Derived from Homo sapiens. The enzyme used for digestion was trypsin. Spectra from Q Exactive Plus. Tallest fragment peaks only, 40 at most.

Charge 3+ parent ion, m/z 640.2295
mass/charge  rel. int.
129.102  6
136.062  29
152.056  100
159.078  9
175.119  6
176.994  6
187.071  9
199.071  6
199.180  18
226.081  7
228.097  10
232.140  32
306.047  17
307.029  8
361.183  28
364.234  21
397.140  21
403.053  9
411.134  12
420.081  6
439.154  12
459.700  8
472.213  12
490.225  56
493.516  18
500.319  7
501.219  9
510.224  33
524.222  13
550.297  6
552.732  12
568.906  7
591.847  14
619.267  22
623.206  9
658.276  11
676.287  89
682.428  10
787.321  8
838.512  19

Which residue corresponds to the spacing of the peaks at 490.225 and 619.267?
The gap equals 129.042 and corresponds to glutamate (E), which has a residue mass of 129.043.

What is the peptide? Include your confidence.
LIHGEDS[Phospho]DS[Phospho]EGEEEGR, secure

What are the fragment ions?
175.119 → y1
187.071 → GE internal
199.180 → a2
232.140 → y2
361.183 → y3
364.234 → b3
439.154 → HGED internal
472.213 → y4-H2O
490.225 → y4
550.297 → b5
619.267 → y5
658.276 → y6-H2O
676.287 → y6
787.321 → y7-H2O

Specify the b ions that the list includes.
b3 and b5.

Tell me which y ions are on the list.
y1, y2, y3, y4, y5 and y6.